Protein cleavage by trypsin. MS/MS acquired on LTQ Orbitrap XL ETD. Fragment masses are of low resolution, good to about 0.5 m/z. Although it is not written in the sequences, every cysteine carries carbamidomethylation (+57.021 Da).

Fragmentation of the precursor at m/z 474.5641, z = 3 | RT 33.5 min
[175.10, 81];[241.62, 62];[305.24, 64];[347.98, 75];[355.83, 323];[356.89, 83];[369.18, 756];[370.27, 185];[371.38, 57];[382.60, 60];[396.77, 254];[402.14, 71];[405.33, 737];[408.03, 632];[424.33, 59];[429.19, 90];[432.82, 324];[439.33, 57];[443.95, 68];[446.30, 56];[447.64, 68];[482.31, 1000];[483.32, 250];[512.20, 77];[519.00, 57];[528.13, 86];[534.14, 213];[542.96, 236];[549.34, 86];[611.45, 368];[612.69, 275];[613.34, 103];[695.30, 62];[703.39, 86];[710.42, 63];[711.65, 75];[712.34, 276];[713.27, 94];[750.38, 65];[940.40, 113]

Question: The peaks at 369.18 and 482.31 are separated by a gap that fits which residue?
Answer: The interval measures 113.13 and matches leucine or isoleucine (L/I), residue mass 113.08.

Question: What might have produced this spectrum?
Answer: SLHEMNPMLGHR
Certainty: 0.99

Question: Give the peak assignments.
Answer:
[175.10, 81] [y1];[241.62, 62] [y4++];[305.24, 64] [none];[347.98, 75] [none];[355.83, 323] [y6++];[356.89, 83] [none];[369.18, 756] [y3];[370.27, 185] [y3 isotope];[371.38, 57] [none];[382.60, 60] [none];[396.77, 254] [none];[402.14, 71] [none];[405.33, 737] [b7++];[408.03, 632] [y10+++];[424.33, 59] [none];[429.19, 90] [none];[432.82, 324] [none];[439.33, 57] [a4];[443.95, 68] [none];[446.30, 56] [none];[447.64, 68] [none];[482.31, 1000] [y4];[483.32, 250] [y4 isotope];[512.20, 77] [none];[519.00, 57] [none];[528.13, 86] [none];[534.14, 213] [none];[542.96, 236] [y9++];[549.34, 86] [none];[611.45, 368] [y10++];[612.69, 275] [none];[613.34, 103] [y5];[695.30, 62] [b6-NH3];[703.39, 86] [none];[710.42, 63] [y6];[711.65, 75] [none];[712.34, 276] [b6];[713.27, 94] [b6 isotope];[750.38, 65] [none];[940.40, 113] [b8]

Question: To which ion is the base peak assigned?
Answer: That peak, m/z 482.31, is y4: the last 4 residues (LGHR), charge 1+.

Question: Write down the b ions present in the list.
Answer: b6, b7 and b8.

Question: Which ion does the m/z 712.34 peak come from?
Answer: At m/z 712.34: b6, corresponding to the first 6 residues (SLHEMN), charge 1+.

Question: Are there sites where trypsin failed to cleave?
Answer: None present.